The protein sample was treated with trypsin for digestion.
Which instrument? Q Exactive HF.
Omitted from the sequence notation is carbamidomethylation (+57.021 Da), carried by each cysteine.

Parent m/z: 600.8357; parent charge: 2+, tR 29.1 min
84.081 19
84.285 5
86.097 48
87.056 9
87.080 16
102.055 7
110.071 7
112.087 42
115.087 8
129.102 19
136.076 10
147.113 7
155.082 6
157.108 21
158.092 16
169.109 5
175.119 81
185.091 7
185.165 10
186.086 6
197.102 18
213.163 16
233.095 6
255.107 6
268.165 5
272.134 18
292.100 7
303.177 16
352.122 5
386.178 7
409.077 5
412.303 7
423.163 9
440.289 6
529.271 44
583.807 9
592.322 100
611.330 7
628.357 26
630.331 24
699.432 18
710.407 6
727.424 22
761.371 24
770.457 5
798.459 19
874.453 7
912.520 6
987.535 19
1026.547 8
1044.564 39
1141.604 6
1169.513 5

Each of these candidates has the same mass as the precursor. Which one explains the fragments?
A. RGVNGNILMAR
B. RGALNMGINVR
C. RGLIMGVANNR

C (RGLIMGVANNR). Ion types: b and y; matched: 4 for A, 4 for B and 12 for C.

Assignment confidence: secure
Ion assignments: 175.119 -> y1+, 630.331 -> y6+, 761.371 -> y7+, 874.453 -> y8+, 987.535 -> y9+, 1044.564 -> y10+, 440.289 -> b4+, 628.357 -> b6+, 727.424 -> b7+, 798.459 -> b8+, 912.520 -> b9+, 1026.547 -> b10+, 157.108 -> y1-H2O+, 158.092 -> y1-NH3+, 272.134 -> y2-NH3+, 386.178 -> y3-NH3+, 197.102 -> b2-NH3+, 611.330 -> b6-NH3+, 710.407 -> b7-NH3+, 412.303 -> a4+, 699.432 -> a7+, 592.322 -> prec-NH3++, 186.086 -> internal-AN, 86.097 -> imm. L/I, 87.056 -> imm. N, 112.087 -> imm. R-NH3